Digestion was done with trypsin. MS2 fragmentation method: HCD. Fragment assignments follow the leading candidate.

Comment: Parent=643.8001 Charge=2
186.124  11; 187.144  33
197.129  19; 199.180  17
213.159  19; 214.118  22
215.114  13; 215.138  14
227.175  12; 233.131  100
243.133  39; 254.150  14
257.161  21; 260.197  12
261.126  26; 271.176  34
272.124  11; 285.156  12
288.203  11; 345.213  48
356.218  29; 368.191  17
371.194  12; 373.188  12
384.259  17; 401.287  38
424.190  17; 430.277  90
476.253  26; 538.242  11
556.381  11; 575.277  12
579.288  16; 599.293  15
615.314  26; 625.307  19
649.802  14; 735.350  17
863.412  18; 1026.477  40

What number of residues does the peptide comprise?
Residues: 10.

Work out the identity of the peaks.
345.21 -> y3; 476.25 -> y4; 735.35 -> y6; 863.41 -> y7; 1026.48 -> y8; 261.13 -> b2; 424.19 -> b3; 197.13 -> b2-CH4SO; 233.13 -> a2

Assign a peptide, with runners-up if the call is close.
M[Oxidation]IYQMQMPTK [99%]

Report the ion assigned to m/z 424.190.
At m/z 424.190 the ion is b3, which denotes the first 3 residues (MIY), charge 1+.